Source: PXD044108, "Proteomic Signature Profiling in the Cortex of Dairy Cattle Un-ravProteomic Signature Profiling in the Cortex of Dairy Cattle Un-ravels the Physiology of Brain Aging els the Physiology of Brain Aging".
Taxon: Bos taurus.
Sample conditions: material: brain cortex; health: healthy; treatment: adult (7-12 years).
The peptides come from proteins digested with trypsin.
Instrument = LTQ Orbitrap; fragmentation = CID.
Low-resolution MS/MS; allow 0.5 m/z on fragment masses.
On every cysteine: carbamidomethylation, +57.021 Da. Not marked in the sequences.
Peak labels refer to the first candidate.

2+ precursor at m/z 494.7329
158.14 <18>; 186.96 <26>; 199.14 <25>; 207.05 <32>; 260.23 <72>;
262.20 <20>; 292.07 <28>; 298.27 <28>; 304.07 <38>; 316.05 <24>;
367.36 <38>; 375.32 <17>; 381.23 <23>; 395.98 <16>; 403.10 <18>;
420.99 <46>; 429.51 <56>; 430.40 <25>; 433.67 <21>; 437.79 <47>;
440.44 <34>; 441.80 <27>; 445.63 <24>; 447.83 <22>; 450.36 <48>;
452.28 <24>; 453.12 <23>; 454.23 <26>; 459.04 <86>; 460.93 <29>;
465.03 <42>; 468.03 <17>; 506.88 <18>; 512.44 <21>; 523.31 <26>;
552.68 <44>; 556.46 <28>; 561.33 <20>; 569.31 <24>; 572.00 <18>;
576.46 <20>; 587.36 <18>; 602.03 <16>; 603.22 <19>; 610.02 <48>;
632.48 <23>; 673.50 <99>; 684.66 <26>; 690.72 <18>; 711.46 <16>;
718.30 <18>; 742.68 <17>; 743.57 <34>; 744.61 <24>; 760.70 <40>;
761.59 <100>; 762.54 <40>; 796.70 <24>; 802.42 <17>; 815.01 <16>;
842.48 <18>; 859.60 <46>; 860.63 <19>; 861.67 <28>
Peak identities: 576.46 (y5) | 673.50 (y6 +P) | 802.42 (y7 +E) | 186.96 (b2 +AD) | 316.05 (b3 +E) | 842.48 (b8)
Top hit: ADEPDQVSK, probability 0.99
Formula: C40H65N11O18; Theoretical neutral mass: 987.4509 Da; Mass error: +0.3 ppm; Explained intensity: 10%; Backbone bonds with an ion: 4 of 8; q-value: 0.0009; Neutral mass: 987.451 Da; Order taken from the database: A1-D2, D5-S8